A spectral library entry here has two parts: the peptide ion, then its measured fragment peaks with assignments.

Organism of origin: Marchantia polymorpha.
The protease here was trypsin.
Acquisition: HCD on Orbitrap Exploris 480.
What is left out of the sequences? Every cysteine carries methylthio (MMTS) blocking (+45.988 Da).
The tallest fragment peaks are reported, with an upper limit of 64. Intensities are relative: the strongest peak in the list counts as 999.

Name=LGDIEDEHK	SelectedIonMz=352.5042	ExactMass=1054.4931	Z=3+
"mass/charge","I","Annotation"
"120.081","129",""
"127.050","459",""
"129.102","333","y1-H2O+"
"130.086","272","y1-NH3+"
"136.075","102",""
"141.102","48",""
"143.118","590","a2+"
"145.061","180","GD-CO internal"
"147.113","324","y1+"
"155.081","57",""
"156.077","127",""
"156.102","48",""
"171.112","136","b2+"
"173.055","194","GD internal"
"173.092","42",""
"175.119","121",""
"183.113","70",""
"198.106","82","y3-H2O++"
"201.123","634","DI-CO internal"
"201.134","47",""
"215.139","87","IE-CO internal"
"229.118","50","DI internal"
"237.134","48",""
"239.114","48","EH-CO internal"
"240.134","96",""
"243.134","70","IE internal"
"244.166","81",""
"249.097","41","EH-H2O internal"
"258.145","60","a3+"
"266.160","168","y2-H2O+"
"267.109","131","EH internal"
"272.171","51",""
"284.172","407","y2+"
"286.139","237","b3+"
"308.136","55",""
"308.171","64",""
"320.140","80","y5-H2O++"
"322.154","43",""
"336.131","94",""
"343.660","51",""
"357.222","61",""
"367.678","43",""
"382.135","115","DEH internal"
"385.688","129","y6++"
"395.205","133","y3-H2O+"
"400.146","48",""
"413.215","145","y3+"
"421.221","47",""
"465.172","112",""
"471.267","390",""
"483.182","82",""
"493.168","86",""
"510.228","56","y4-H2O+"
"511.179","238","EDEH internal"
"528.240","417","y4+"
"529.195","54",""
"535.266","214",""
"559.215","61",""
"621.263","92",""
"631.271","41",""
"639.272","423","y5-H2O+"
"657.283","999","y5+"
"682.385","126",""
"770.364","206","y6+"
Match confidence: 99%

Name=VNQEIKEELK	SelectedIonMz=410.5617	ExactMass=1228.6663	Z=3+
"mass/charge","I","Annotation"
"120.081","206",""
"127.086","79",""
"129.066","243",""
"129.102","941","y1-H2O+"
"130.086","480","y1-NH3+"
"132.076","291",""
"136.075","999",""
"147.076","482",""
"147.112","807","y1+"
"159.113","83",""
"169.097","134",""
"173.128","216",""
"175.071","267",""
"175.119","150",""
"187.107","206",""
"197.091","114","b2-NH3+"
"201.123","168",""
"209.056","74",""
"214.119","76","b2+"
"215.139","66",""
"226.082","241",""
"242.186","105","y2-H2O+"
"243.108","238",""
"260.196","599","y2+"
"270.144","78",""
"273.119","111",""
"283.143","190",""
"303.177","74",""
"354.176","75",""
"355.123","113",""
"371.228","140","y3-H2O+"
"372.151","186","NQE internal"
"374.239","103",""
"380.233","135","y6++"
"386.202","121",""
"389.240","82","y3+"
"395.195","67",""
"435.748","100","y7-H2O++"
"445.277","134",""
"446.224","143",""
"499.778","240","y8-H2O++"
"500.271","583","y4-H2O+"
"508.783","74","y8++"
"510.218","102",""
"513.775","100",""
"518.281","298","y4+"
"532.307","759",""
"548.287","137",""
"557.290","279","y9-NH3++"
"565.805","240","y9++"
"593.289","196",""
"605.312","85",""
"610.294","81",""
"645.391","418",""
"646.377","396","y5+"
"657.290","111",""
"657.355","80",""
"707.344","78",""
"732.422","86",""
"759.459","265","y6+"
"854.397","70",""
"870.491","73","y7-H2O+"
"871.415","71",""
"888.503","374","y7+"
Match confidence: 99%

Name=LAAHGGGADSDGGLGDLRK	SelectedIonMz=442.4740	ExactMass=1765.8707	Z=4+
"mass/charge","I","Annotation"
"120.081","190",""
"129.102","451","y1-H2O+"
"130.086","183","y1-NH3+"
"133.060","198",""
"136.076","497",""
"143.117","189",""
"147.113","326","y1+"
"157.133","245","a2+"
"175.118","291",""
"183.149","207",""
"185.128","111","b2+"
"185.164","197",""
"193.097","133",""
"199.180","568",""
"209.103","130",""
"230.076","129","DGG internal"
"237.123","564",""
"240.134","117",""
"244.165","111",""
"262.150","178",""
"280.140","145","AAH internal"
"288.203","148",""
"294.676","224","y5++"
"331.133","147",""
"341.218","297",""
"368.152","165",""
"379.729","171","y7++"
"405.170","117",""
"405.673","300",""
"408.168","258",""
"408.239","400","y8++"
"414.282","134",""
"416.298","665","y3+"
"421.172","149",""
"424.252","135",""
"427.175","991",""
"435.846","193",""
"436.181","229",""
"460.250","158",""
"462.230","162",""
"465.753","130","y9++"
"494.227","248",""
"495.193","131",""
"506.205","143",""
"509.268","134","y10++"
"515.215","134",""
"521.712","106",""
"522.243","110",""
"529.716","114",""
"530.216","261",""
"531.324","116","y4+"
"559.246","115",""
"588.346","999","y5+"
"607.314","131",""
"611.750","268",""
"637.269","174",""
"657.394","447",""
"687.832","113","y15++"
"701.430","199","y6+"
"750.351","127","b9+"
"758.450","109","y7+"
"815.473","335","y8+"
"861.418","132",""
"953.371","221",""
Match confidence: 99%